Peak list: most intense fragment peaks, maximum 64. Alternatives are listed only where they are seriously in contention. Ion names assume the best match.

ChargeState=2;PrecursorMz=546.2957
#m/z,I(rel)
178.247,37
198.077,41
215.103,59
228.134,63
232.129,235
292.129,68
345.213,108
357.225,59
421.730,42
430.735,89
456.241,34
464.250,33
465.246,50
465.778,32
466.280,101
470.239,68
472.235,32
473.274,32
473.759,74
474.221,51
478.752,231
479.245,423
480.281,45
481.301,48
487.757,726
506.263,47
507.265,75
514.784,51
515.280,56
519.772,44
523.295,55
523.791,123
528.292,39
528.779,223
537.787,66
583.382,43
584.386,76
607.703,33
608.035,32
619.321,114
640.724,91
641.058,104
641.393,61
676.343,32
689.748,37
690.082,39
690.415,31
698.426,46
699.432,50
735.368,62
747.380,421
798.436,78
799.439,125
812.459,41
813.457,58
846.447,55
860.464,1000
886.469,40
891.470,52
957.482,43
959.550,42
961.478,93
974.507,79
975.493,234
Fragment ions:
215.103 → y2-NH3
228.134 → int(LN)
232.129 → y2
345.213 → y3
357.225 → b3
421.730 → b8-H2O(2+)
430.735 → b8(2+)
456.241 → y5-NH3
473.274 → y5
478.752 → b9-H2O(2+)
479.245 → b9-NH3(2+)
487.757 → b9(2+)
537.787 → parent-NH3(2+)
619.321 → b5
676.343 → b6
735.368 → y7
747.380 → b7
860.464 → b8
891.470 → y8
957.482 → b9-NH3
974.507 → b9
Sequence: SLRFDGALNV - 0.99
Monoisotopic mass: 1090.5771 Da | Mass error: -0.2 ppm | Backbone bonds with an ion: 7 of 9 | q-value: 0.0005 | Observed mass: 1090.577 Da

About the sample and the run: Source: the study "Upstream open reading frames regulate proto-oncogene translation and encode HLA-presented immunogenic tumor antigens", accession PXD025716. Sample source (organism): Homo sapiens. Conditions of this sample: material: CD34-enriched hematopoietic progenitor cells from mobilized blood; clinical group: benign (no hematological malignancy); extract: HLA class I peptides (W6/32 immunoaffinity); method: nano-LC-MS/MS, Orbitrap Fusion Lumos, CID, positive. No protease step here; the peptides were measured undigested. For these spectra the fragmentation method was CID.